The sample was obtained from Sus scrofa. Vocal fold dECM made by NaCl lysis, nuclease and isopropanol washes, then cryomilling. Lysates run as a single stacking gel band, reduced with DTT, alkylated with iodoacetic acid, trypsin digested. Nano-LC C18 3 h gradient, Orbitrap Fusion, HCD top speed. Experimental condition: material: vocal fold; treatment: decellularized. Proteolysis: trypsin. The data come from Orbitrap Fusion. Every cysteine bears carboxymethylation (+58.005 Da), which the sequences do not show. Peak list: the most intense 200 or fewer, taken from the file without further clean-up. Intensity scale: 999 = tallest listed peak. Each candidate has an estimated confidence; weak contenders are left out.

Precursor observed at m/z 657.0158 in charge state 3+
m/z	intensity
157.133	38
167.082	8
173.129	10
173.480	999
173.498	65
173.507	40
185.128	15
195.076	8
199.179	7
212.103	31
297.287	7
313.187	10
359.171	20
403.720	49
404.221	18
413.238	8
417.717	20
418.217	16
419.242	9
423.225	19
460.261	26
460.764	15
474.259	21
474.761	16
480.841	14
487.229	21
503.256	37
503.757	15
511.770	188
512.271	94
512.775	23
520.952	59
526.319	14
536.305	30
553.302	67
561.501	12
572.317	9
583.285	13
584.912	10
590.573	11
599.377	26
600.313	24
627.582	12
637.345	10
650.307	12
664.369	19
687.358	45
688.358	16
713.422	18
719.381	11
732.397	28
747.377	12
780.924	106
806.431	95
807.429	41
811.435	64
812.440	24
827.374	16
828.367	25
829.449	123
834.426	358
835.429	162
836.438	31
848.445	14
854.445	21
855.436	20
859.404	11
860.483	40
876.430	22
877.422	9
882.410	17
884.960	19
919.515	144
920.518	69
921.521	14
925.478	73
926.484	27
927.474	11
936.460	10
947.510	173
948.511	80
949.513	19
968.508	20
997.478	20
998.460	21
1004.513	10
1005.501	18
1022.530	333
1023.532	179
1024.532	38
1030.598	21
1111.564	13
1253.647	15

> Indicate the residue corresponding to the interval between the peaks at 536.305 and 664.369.
The gap is 128.064, which matches glutamine (Q), residue mass 128.059.

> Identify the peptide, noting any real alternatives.
YVRPGGGFIPNFQLFEK, probability 99%

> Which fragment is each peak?
834.426 = b8, 1022.530 = y8, 511.770 = y8 2+, 1023.532 = y8 isotope, 947.510 = b9, 835.429 = b8 isotope, 919.515 = a9, 806.431 = a8, 512.271 = y8 2+ isotope, 948.511 = b9 isotope, 925.478 = y7, 920.518 = a9 isotope, 811.435 = y6, 687.358 = b7, 807.429 = a8 isotope, 1024.532 = y8 2nd isotope, 503.256 = y8-NH3 2+, 212.103 = int PGG, 836.438 = b8 2nd isotope, 536.305 = y4, 926.484 = y7 isotope, 812.440 = y6 isotope, 600.313 = int PNFQL, 512.775 = y8 2+ 2nd isotope, 474.259 = b9 2+, 487.229 = int PNFQ, 417.717 = b8 2+, 359.171 = int PNF, 423.225 = y3, 664.369 = y5, 949.513 = b9 2nd isotope, 1005.501 = y8-NH3, 474.761 = b9 2+ isotope, 418.217 = b8 2+ isotope, 688.358 = b7 isotope, 503.757 = y8-NH3 2+ isotope, 921.521 = a9 2nd isotope, 1004.513 = y8-H2O, 419.242 = b3

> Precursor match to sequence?
The calculated value is m/z 657.0159, and the resulting error is -0.1 ppm.

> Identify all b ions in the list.
b3, b7, b8 and b9.

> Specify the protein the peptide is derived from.
Glutathione peroxidase (A0A8D1MGB1), residues 122 to 138 (shared; other genes: 8).